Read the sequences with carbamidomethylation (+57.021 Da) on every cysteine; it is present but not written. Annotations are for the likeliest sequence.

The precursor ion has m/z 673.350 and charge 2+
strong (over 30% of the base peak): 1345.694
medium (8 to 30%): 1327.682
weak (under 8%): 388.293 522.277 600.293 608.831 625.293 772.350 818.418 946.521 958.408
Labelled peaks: 388.293 [y3]; 600.293 [b11²⁺]; 946.521 [y8]; 958.408 [b9]; 1345.694 [precursor]
Sequence: VNGEQLDSDKLK
Match confidence: moderate, 80%
Close rivals: none in contention
Precursor neutral mass: 1344.685 Da

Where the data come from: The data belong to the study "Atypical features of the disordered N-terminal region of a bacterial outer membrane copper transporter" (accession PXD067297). The sample is from Caulobacter vibrioides NA1000. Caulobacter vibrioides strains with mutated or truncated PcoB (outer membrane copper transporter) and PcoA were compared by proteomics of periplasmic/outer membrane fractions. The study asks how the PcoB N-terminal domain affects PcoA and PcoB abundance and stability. Recorded for this sample: strain: NA1000; medium: PYE. Digestion: trypsin. The mass spectrometer was timsTOF Pro.